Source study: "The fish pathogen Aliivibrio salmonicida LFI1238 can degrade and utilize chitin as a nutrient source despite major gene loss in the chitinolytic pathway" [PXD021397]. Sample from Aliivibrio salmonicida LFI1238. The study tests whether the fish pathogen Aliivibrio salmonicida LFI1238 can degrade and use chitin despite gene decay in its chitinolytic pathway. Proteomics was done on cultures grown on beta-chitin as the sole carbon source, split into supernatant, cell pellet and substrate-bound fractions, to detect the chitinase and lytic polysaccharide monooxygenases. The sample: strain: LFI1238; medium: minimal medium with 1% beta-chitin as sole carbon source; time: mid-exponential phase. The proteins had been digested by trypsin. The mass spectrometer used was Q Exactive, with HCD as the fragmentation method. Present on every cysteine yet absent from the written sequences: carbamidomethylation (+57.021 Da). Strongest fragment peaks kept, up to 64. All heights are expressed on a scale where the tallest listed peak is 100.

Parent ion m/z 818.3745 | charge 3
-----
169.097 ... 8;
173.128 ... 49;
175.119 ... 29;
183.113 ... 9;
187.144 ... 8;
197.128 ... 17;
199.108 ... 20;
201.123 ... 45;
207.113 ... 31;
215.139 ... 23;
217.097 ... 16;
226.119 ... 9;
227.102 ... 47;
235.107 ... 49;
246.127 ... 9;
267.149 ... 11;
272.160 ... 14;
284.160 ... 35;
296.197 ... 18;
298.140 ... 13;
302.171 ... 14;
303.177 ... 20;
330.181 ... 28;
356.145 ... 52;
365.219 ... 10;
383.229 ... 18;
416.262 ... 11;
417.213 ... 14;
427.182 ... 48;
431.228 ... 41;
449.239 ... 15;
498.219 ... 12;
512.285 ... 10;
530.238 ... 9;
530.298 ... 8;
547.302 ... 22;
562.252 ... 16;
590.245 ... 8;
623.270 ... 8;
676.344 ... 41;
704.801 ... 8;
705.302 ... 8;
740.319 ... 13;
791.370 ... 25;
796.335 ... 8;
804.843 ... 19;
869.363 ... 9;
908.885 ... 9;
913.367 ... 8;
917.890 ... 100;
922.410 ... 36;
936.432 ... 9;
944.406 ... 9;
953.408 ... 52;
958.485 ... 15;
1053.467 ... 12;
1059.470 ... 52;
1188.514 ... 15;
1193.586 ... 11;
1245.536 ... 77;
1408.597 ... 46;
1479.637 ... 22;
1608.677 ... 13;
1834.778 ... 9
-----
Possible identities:
* FSITVAPEEAYGEHMDEMIQR - almost certain, 99%
Elemental formula: C106H161N27O36S2
Intensity explained: 88%
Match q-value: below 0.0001
Protein's organism: Aliivibrio salmonicida
Annotation:
917.890	y15 2+
1245.536	y10
953.408	y16 2+
356.145	int(PEE)
1059.470	y8
173.128	int(SI-CO)
235.107	b2
427.182	int(APEE)
227.102	int(PE)
1408.597	y11
201.123	int(SI)
676.344	y5
431.228	b4-H2O
922.410	y7
284.160	int(SIT-H2O)
207.113	a2
175.119	y1
330.181	b3-H2O
791.370	y6
215.139	int(IT)
547.302	y4
1479.637	y12
199.108	int(PE-CO)
303.177	y2
804.843	y13 2+
197.128	int(IT-H2O)
217.097	b2-H2O
449.239	b4
1188.514	y9
302.171	int(SIT)
272.160	int(TVA)
740.319	y12 2+
1608.677	y13
298.140	int(APE)
1053.467	y18 2+
416.262	y3
1834.778	y15
530.238	y8 2+
183.113	int(SI-H2O)
944.406	y16-H2O 2+
908.885	y15-H2O 2+
869.363	y14 2+
169.097	int(AP)
705.302	y11 2+ isotope
590.245	int(PEEAY)
623.270	y10 2+
187.144	int(IT-CO)
704.801	y11 2+
530.298	b5-H2O
796.335	y13-NH3 2+